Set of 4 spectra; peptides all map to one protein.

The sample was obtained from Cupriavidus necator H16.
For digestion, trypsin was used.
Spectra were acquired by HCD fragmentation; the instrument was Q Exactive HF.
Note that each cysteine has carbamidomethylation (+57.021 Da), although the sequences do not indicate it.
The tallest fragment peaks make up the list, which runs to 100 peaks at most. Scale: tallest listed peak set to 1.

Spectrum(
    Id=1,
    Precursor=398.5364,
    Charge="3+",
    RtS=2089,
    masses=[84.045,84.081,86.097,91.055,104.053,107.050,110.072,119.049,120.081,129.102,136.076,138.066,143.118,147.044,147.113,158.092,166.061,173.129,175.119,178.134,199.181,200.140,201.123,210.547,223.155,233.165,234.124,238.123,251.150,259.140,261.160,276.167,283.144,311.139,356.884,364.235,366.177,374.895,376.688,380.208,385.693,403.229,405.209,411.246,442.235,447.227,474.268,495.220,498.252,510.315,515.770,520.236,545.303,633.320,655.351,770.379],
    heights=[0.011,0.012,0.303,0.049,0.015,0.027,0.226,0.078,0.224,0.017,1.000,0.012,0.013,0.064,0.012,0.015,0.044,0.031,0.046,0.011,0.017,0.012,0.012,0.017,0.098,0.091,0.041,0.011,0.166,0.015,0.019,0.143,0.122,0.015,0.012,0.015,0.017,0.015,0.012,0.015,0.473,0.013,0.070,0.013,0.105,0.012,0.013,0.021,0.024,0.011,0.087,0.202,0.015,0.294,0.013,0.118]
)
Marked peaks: 175.119 -> y1 +R, 276.167 -> y2 +T, 405.209 -> y3 +E, 520.236 -> y4 +D, 633.320 -> y5 +I, 770.379 -> y6 +H, 385.693 -> y6²⁺, 442.235 -> y7²⁺ +L, 515.770 -> y8²⁺ +F, 311.139 -> b2 +YF, 158.092 -> y1-NH3, 259.140 -> y2-NH3, 376.688 -> y6-H2O²⁺, 283.144 -> a2, 223.155 -> internal LH-CO, 233.165 -> internal FL-CO, 251.150 -> internal LH, 261.160 -> internal FL, 364.235 -> internal LHI, 366.177 -> internal HID, 495.220 -> internal HIDE, 84.045 -> E-H2O immonium, 86.097 -> L/I immonium, 110.072 -> H immonium, 120.081 -> F immonium, 136.076 -> Y immonium
Leading candidate: YFLHIDETR (99%)

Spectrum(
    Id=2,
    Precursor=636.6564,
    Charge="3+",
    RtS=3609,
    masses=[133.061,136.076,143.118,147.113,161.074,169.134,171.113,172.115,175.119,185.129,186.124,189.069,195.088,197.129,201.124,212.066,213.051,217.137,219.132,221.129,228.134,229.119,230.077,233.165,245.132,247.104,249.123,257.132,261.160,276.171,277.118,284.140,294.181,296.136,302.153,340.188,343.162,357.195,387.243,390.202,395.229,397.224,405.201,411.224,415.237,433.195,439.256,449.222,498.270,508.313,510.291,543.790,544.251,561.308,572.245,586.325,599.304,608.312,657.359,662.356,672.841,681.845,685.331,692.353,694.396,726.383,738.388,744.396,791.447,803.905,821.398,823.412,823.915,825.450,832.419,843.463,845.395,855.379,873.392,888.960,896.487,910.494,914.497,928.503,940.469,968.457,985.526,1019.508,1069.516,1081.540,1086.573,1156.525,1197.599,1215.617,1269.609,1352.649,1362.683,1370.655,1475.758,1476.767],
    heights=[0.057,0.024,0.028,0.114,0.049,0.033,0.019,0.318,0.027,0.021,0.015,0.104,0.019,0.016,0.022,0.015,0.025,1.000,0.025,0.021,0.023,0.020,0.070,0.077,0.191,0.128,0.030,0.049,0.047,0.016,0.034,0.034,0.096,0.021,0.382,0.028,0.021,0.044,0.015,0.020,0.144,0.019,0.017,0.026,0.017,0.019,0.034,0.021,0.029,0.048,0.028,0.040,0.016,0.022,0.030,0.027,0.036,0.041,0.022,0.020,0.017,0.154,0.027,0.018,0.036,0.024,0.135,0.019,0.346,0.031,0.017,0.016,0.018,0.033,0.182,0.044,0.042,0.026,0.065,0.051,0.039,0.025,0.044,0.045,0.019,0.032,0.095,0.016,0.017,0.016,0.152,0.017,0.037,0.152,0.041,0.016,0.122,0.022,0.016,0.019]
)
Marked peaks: 147.113 -> y1 +K, 294.181 -> y2 +F, 395.229 -> y3 +T, 508.313 -> y4 +I, 694.396 -> y5 +W, 791.447 -> y6 +P, 928.503 -> y7 +H, 985.526 -> y8 +G, 1086.573 -> y9 +T, 543.790 -> y9²⁺, 1215.617 -> y10 +E, 608.312 -> y10²⁺, 1362.683 -> y11 +F, 681.845 -> y11²⁺, 1475.758 -> y12 +L, 738.388 -> y12²⁺, 803.905 -> y13²⁺ +M, 832.419 -> y14²⁺ +G, 888.960 -> y15²⁺ +L, 245.132 -> b2 +ML, 302.153 -> b3 +G, 433.195 -> b4 +M, 276.171 -> y2-H2O, 910.494 -> y7-H2O, 1197.599 -> y10-H2O, 599.304 -> y10-H2O²⁺, 672.841 -> y11-H2O²⁺, 823.412 -> y14-H2O²⁺, 284.140 -> b3-H2O, 217.137 -> a2, 405.201 -> a4, 143.118 -> internal LG-CO, 161.074 -> internal GM-CO, 171.113 -> internal LG, 189.069 -> internal GM, 195.088 -> internal GH, 221.129 -> internal TF-CO, 233.165 -> internal LF-CO, 249.123 -> internal TF, 261.160 -> internal LF, 277.118 -> internal FE, 296.136 -> internal TGH, 390.202 -> internal LFE, 397.224 -> internal PWI, 415.237 -> internal LGML, 449.222 -> internal GMLF, 498.270 -> internal PWIT, 823.915 -> y14-H2O²⁺+i, 1476.767 -> y12+i
Leading candidate: MLGMLFETGHPWITFK (99%)

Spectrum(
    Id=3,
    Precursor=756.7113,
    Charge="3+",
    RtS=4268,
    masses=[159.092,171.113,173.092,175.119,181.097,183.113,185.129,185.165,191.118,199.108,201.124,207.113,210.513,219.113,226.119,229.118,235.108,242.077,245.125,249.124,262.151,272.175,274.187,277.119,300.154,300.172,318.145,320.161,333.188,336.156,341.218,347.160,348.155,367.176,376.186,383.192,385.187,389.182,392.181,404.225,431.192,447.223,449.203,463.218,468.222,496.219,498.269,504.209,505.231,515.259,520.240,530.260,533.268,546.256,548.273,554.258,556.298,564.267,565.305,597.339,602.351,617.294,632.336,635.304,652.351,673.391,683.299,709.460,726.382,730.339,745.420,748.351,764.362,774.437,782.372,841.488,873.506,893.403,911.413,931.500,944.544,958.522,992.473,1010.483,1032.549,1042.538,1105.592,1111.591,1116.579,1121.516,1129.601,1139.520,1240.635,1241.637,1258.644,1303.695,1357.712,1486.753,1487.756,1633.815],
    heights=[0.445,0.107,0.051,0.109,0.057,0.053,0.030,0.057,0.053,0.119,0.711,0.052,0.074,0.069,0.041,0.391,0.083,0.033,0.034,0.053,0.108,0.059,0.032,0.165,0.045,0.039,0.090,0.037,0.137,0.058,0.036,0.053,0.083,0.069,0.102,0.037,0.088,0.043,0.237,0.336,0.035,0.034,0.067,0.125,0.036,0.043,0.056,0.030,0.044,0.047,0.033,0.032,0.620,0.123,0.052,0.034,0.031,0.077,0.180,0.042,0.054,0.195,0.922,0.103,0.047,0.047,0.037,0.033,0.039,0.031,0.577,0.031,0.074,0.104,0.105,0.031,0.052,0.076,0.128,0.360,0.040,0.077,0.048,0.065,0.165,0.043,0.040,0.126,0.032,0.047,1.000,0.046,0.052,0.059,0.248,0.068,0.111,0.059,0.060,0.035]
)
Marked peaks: 175.119 -> y1 +R, 262.151 -> y2 +S, 333.188 -> y3 +A, 404.225 -> y4 +A, 533.268 -> y5 +E, 632.336 -> y6 +V, 745.420 -> y7 +L, 931.500 -> y8 +W, 1032.549 -> y9 +T, 1129.601 -> y10 +P, 565.305 -> y10²⁺, 1258.644 -> y11 +E, 1357.712 -> y12 +V, 1486.753 -> y13 +E, 1633.815 -> y14 +F, 229.118 -> b2 +DI, 392.181 -> b3 +Y, 463.218 -> b4 +A, 564.267 -> b5 +T, 635.304 -> b6 +A, 782.372 -> b7 +F, 911.413 -> b8 +E, 1010.483 -> b9 +V, 1139.520 -> b10 +E, 245.125 -> y2-NH3, 515.259 -> y5-H2O, 1111.591 -> y10-H2O, 556.298 -> y10-H2O²⁺, 1240.635 -> y11-H2O, 546.256 -> b5-H2O, 617.294 -> b6-H2O, 764.362 -> b7-H2O, 893.403 -> b8-H2O, 992.473 -> b9-H2O, 1121.516 -> b10-H2O, 201.124 -> a2, 171.113 -> internal PT-CO, 173.092 -> internal AT, 181.097 -> internal PT-H2O, 191.118 -> internal AF-CO, 199.108 -> internal PT, 207.113 -> internal YA-CO, 219.113 -> internal AF, 235.108 -> internal YA, 249.124 -> internal FE-CO, 272.175 -> internal WL-CO, 277.119 -> internal FE, 300.154 -> internal VEA, 300.172 -> internal WL, 318.145 -> internal YAT-H2O, 320.161 -> internal TAF, 336.156 -> internal YAT, 348.155 -> internal AFE, 367.176 -> internal PTW-H2O, 376.186 -> internal FEV, 385.187 -> internal PTW, 447.223 -> internal AFEV, 449.203 -> internal TAFE, 498.269 -> internal PTWL, 505.231 -> internal FEVE, 597.339 -> internal PTWLV, 726.382 -> internal PTWLVE, 159.092 -> W immonium, 1241.637 -> y11-H2O+i, 1487.756 -> y13+i
Leading candidate: DIYATAFEVEPTWLVEAASR (99%)

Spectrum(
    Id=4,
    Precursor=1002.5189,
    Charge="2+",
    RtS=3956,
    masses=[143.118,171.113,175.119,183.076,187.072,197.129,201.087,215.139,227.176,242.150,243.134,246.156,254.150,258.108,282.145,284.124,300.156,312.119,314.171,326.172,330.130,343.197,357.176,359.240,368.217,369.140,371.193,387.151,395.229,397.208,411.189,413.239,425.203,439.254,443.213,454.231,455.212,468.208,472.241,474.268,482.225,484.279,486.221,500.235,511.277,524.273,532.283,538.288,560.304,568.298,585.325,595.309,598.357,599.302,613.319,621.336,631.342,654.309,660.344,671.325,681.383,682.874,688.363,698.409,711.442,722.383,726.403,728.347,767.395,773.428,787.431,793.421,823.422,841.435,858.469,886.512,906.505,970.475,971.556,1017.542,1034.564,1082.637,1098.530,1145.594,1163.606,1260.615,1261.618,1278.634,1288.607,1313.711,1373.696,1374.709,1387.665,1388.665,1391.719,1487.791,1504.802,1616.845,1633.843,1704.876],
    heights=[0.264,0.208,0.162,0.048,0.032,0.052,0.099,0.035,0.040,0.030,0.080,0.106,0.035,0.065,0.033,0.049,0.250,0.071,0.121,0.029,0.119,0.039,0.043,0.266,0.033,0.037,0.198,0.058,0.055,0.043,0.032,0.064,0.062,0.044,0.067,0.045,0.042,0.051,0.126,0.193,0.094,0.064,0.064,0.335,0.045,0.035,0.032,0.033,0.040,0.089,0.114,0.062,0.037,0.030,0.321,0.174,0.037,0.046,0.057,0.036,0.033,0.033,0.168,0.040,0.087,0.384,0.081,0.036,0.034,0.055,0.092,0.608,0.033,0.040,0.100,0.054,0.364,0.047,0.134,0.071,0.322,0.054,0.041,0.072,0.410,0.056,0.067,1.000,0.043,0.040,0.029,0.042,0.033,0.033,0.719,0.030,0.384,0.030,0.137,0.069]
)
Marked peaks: 175.119 -> y1 +R, 246.156 -> y2 +A, 359.240 -> y3 +L, 474.268 -> y4 +D, 621.336 -> y5 +F, 722.383 -> y6 +T, 793.421 -> y7 +A, 906.505 -> y8 +L, 1034.564 -> y9 +Q, 1163.606 -> y10 +E, 1278.634 -> y11 +D, 1391.719 -> y12 +L, 1504.802 -> y13 +L, 1633.843 -> y14 +E, 1704.876 -> y15 +A, 171.113 -> b2 +GI, 300.156 -> b3 +E, 371.193 -> b4 +A, 500.235 -> b5 +E, 613.319 -> b6 +L, 726.403 -> b7 +L, 841.435 -> b8 +D, 970.475 -> b9 +E, 1098.530 -> b10 +Q, 1017.542 -> y9-NH3, 1145.594 -> y10-H2O, 1260.615 -> y11-H2O, 1373.696 -> y12-H2O, 282.145 -> b3-H2O, 482.225 -> b5-H2O, 595.309 -> b6-H2O, 823.422 -> b8-H2O, 143.118 -> a2, 343.197 -> a4, 472.241 -> a5, 585.325 -> a6, 698.409 -> a7, 183.076 -> internal EA-H2O, 201.087 -> internal EA, 215.139 -> internal IE-CO, 227.176 -> internal LL, 242.150 -> internal QL, 243.134 -> internal IE, 258.108 -> internal EQ, 312.119 -> internal EAE-H2O, 314.171 -> internal IEA, 330.130 -> internal EAE, 443.213 -> internal IEAE, 486.221 -> internal LDEQ, 1261.618 -> y11-H2O+i, 1374.709 -> y12-H2O+i
Leading candidate: GIEAELLDEQLATFDLAR (99%)

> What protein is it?
Ribonucleoside-diphosphate reductase (nrdA, Q0K6R1).

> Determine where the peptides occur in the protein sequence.
GIEAELLDEQLATFDLAR (266-283), YFLHIDETR (308-316), MLGMLFETGHPWITFK (552-567), DIYATAFEVEPTWLVEAASR (852-871).

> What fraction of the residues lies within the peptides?
Residue count: 63 covered of 977 total (6%).